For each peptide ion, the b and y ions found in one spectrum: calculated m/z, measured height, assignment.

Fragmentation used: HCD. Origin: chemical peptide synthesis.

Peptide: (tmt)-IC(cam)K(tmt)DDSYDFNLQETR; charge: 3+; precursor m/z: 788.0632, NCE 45
175.119 84 y1
276.167 100 y2
343.254 43 b1
405.209 10 y3
430.775 4 b3²⁺
454.235 1 y7²⁺
488.289 28 b4²⁺
503.285 17 b2
533.268 15 y4
545.802 67 b5²⁺
589.318 19 b6²⁺
646.352 16 y5
670.850 7 b7²⁺
728.363 86 b8²⁺
760.395 14 y6
801.897 7 b9²⁺
858.919 11 b10²⁺
907.463 73 y7
915.461 5 b11²⁺
975.570 2 b4
1022.490 12 y8
1090.597 4 b5
1185.553 5 y9
1272.585 23 y10
1387.612 9 y11
1455.719 3 b8
1502.639 2 y12

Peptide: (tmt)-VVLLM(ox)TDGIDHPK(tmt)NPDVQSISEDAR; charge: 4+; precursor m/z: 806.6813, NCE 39
175.119 25 y1
246.156 100 y2
329.239 39 b1
361.183 9 y3
428.307 61 b2
490.226 2 y4
541.391 81 b3
577.258 14 y5
641.336 1 y15³⁺
654.475 56 b4
690.342 7 y6
702.399 1 b15³⁺
720.392 3 b11²⁺
736.380 1 y18³⁺
777.374 20 y7
801.511 4 b5
844.444 5 y13²⁺
857.417 1 y21³⁺
892.971 30 y14²⁺
902.558 1 b6
905.432 11 y8
961.500 5 y15²⁺
1004.501 26 y9
1017.585 4 b7
1019.014 2 y16²⁺
1074.607 4 b8
1104.066 1 y18²⁺
1119.528 5 y10
1216.580 19 y11
1302.718 3 b10
1330.623 6 y12
1784.934 2 y14

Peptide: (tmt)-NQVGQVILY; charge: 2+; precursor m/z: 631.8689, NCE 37
182.081 6 y1
295.165 9 y2
344.213 2 b1
472.272 18 b2
571.340 23 b3
628.362 16 b4
756.420 100 b5
855.489 71 b6
968.573 17 b7

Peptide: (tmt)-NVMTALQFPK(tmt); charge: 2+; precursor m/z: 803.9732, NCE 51
344.213 100 b1
376.276 18 y1
443.282 46 b2
473.328 30 y2
574.322 36 b3
620.397 3 y3
675.370 28 b4
746.407 14 b5
859.491 3 b6

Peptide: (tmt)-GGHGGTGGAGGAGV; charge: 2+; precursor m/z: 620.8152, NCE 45
118.086 9 y1
175.108 22 y2
246.145 3 y3
287.192 4 b1
344.213 15 b2
377.196 32 b7²⁺
405.706 100 b8²⁺
441.225 29 b9²⁺
469.736 31 b10²⁺
481.272 32 b3
498.246 12 b11²⁺
538.294 17 b4
595.315 14 b5
696.363 5 b6
753.384 6 b7
810.406 12 b8
881.443 3 b9
938.464 3 b10
995.486 3 b11

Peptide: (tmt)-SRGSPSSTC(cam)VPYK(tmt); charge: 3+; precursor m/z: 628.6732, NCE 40
237.155 1 b2²⁺
309.182 2 b4²⁺
318.700 12 y3²⁺
376.276 46 y1
401.224 3 b6²⁺
444.740 6 b7²⁺
495.264 12 b8²⁺
539.339 36 y2
575.280 28 b9²⁺
617.357 2 b4
624.814 3 b10²⁺
636.392 100 y3
735.460 7 y4
784.409 5 y12²⁺
801.442 2 b6
888.474 4 b7
895.491 3 y5
989.521 5 b8
996.539 1 y6
1149.552 7 b9
1248.620 3 b10

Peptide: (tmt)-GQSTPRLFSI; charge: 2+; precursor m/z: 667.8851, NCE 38
132.102 12 y1
219.134 46 y2
287.192 29 b1
366.202 8 y3
415.250 33 b2
428.746 79 b6²⁺
485.288 12 b7²⁺
502.282 25 b3
558.822 21 b8²⁺
602.338 38 b9²⁺
603.330 100 b4
732.440 21 y6
833.488 4 y7
920.520 8 y8
1048.579 8 y9

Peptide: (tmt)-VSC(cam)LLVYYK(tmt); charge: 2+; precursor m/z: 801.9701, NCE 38
329.239 22 b1
376.276 26 y1
416.271 9 b2
539.339 20 y2
576.301 18 b3
689.385 23 b4
702.402 29 y3
801.471 30 y4
802.469 100 b5
901.538 24 b6
914.555 9 y5
1027.639 4 y6
1064.601 8 b7
1187.670 3 y7
1227.665 2 b8
1274.702 9 y8

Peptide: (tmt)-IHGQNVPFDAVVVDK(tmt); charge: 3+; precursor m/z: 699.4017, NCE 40
240.660 9 b2²⁺
269.171 5 b3²⁺
333.200 41 b4²⁺
343.254 22 b1
376.276 71 y1
390.222 100 b5²⁺
439.756 38 b6²⁺
480.313 31 b2
488.282 3 b7²⁺
491.303 45 y2
537.335 19 b3
590.371 56 y3
619.330 8 b9²⁺
654.849 1 b10²⁺
665.393 19 b4
689.440 46 y4
779.436 59 b5
780.435 16 y12²⁺
788.508 11 y5
859.545 7 y6
878.505 39 b6
974.572 4 y7
975.557 2 b7
1121.640 2 y8
1122.626 1 b8
1218.693 4 y9
1237.653 2 b9

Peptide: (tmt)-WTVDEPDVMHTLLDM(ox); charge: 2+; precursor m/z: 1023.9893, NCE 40
166.053 13 y1
281.080 15 y2
394.164 3 y3
416.250 39 b1
517.297 34 b2
616.366 24 b3
720.345 5 b10²⁺
731.393 100 b4
770.869 4 b11²⁺
860.435 75 b5
957.488 3 b6
1072.515 87 b7
1171.583 28 b8
1302.624 21 b9

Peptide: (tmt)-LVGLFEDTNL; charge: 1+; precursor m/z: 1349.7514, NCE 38
246.145 1 y2
343.254 100 b1
442.323 48 b2
499.344 85 b3
612.428 46 b4
759.497 16 b5
888.539 9 b6
1003.566 19 b7
1104.614 2 b8
1218.657 2 b9

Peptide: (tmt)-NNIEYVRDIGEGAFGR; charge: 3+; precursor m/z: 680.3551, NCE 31
175.119 44 y1
232.140 8 y2
344.213 12 b1
379.209 6 y3
450.246 4 y4
458.256 20 b2
507.267 58 y5
539.275 6 y10²⁺
559.811 30 b7²⁺
571.340 20 b3
588.810 7 y11²⁺
617.325 71 b8²⁺
636.310 7 y6
670.341 100 y12²⁺
673.867 8 b9²⁺
693.331 61 y7
700.383 91 b4
702.378 14 b10²⁺
734.863 12 y13²⁺
766.899 64 b11²⁺
791.405 12 y14²⁺
795.410 38 b12²⁺
806.416 52 y8
830.928 85 b13²⁺
863.446 39 b5
904.462 52 b14²⁺
921.442 40 y9
932.973 62 b15²⁺
962.514 14 b6

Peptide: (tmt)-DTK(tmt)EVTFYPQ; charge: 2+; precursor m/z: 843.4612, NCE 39
147.076 34 y1
244.129 100 y2
345.197 17 b1
407.193 5 y3
446.245 6 b2
516.310 48 b5²⁺
566.834 79 b6²⁺
640.369 37 b7²⁺
721.900 9 b8²⁺
803.503 8 b3
932.545 24 b4
1031.614 13 b5
1132.661 10 b6
1279.730 4 b7
1442.793 1 b8